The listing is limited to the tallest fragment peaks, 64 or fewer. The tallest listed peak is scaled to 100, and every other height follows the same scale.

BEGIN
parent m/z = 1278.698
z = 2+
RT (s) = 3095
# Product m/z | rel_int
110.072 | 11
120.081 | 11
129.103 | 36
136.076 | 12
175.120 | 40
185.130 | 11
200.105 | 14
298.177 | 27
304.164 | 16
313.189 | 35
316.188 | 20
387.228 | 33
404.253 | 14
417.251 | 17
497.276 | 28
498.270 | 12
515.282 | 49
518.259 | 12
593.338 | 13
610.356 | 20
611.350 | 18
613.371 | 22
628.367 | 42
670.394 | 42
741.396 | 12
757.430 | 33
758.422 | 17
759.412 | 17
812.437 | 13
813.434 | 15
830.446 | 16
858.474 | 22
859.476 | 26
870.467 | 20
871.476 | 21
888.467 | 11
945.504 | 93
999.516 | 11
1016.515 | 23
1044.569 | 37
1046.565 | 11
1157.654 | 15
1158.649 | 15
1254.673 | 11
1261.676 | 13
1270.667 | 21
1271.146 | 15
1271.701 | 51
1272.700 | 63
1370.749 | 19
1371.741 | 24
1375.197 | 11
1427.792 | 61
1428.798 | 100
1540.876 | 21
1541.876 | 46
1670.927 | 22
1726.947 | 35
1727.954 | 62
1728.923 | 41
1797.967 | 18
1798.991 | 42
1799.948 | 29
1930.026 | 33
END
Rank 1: TTLAQIMAGELGVNLVSTSGPVLER, 99%
Modifications: none
Formula: C110H190N30O37S
Share of listed intensity explained: 72%
Bond coverage: 20 of 24
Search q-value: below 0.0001
Species: Nitratidesulfovibrio vulgaris
Annotated peaks:
* 1428.798 = y14 M+1
* 945.504 = y9
* 1272.700 = y12 M+1
* 1727.954 = y17 M+1
* 1427.792 = y14
* 1271.701 = y12
* 515.282 = b5
* 670.394 = y6
* 628.367 = b6
* 175.120 = y1
* 1044.569 = y10
* 313.189 = int LAQ
* 1726.947 = y17
* 387.228 = b4
* 757.430 = y7
* 1799.948 = b18
* 497.276 = b5-H2O
* 298.177 = b3-H2O
* 1371.741 = y13 M+1
* 1016.515 = b10
* 613.371 = y5
* 858.474 = y8
* 1540.876 = y15
* 610.356 = b6-H2O
* 316.188 = b3
* 1370.749 = y13
* 1797.967 = y18
* 611.350 = b6-NH3
* 759.412 = b7
* 417.251 = y3
* 304.164 = y2
* 830.446 = b8
* 1158.649 = y11 M+1
* 813.434 = b8-NH3
* 1157.654 = y11
* 200.105 = int AQ
* 812.437 = b8-H2O
* 741.396 = b7-H2O
* 185.130 = int LA
* 1254.673 = y12-NH3

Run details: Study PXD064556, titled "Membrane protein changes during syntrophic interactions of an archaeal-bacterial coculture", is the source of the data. Species listed for the study: Nitratidesulfovibrio vulgaris str. Hildenborough and Methanococcus maripaludis S2. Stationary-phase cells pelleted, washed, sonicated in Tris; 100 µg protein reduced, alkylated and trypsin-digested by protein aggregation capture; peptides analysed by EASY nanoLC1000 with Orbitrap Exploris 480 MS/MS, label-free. Sample conditions: material: whole cells; medium: CCMA medium, anaerobic, 37 °C; time: stationary phase. Proteolysis was carried out with trypsin. Fragment spectra were generated by HCD and measured on Orbitrap Exploris 480.